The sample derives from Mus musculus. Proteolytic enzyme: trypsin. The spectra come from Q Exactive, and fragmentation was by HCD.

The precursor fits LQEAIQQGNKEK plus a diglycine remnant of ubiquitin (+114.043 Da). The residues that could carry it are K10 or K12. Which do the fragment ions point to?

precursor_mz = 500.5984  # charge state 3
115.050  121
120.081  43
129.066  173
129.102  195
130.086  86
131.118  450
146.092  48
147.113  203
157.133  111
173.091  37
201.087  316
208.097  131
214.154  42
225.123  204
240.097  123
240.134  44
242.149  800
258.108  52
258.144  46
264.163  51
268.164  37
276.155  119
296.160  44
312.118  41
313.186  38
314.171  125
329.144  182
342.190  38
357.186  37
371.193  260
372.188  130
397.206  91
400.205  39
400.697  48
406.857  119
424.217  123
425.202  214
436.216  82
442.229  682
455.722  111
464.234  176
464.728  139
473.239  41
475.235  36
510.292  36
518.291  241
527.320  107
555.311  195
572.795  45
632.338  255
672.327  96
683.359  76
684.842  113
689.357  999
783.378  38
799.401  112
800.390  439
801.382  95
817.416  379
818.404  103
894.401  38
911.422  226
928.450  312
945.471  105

There is a fit between y1 at 147.113 and y2 at 276.155 and K10, and none between y1 at 147.113 and y2 at 276.155 and K12. It is on K10, making the peptide LQEAIQQGNK[+114.0429]EK.

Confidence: 0.99
Marked peaks: y1-H2O 129.102; y1-NH3 130.086; y1 147.113; internal EA-CO 173.091; internal EA 201.087; a2 214.154; b2-NH3 225.123; internal QE-H2O 240.097; b2 242.149; internal QE 258.108; y2-H2O 258.144; y2 276.155; internal EAI-H2O 296.160; internal AIQ 313.186; internal EAI 314.171; internal QEA 329.144; internal NK[+114.0429] 357.186; b3 371.193; internal K[+114.0429]E 372.188; y6-H2O(2+) 400.205; y6-NH3(2+) 400.697; b4-H2O 424.217; b4-NH3 425.202; b4 442.229; y7-H2O(2+) 464.234; y7-NH3(2+) 464.728; y7(2+) 473.239; y3 518.291; a5 527.320; b5 555.311; y4 632.338; y5-NH3 672.327; y11-H2O(2+) 684.842; y5 689.357; y6-H2O 799.401; y6-NH3 800.390; y6 817.416; y7-NH3 928.450; y7 945.471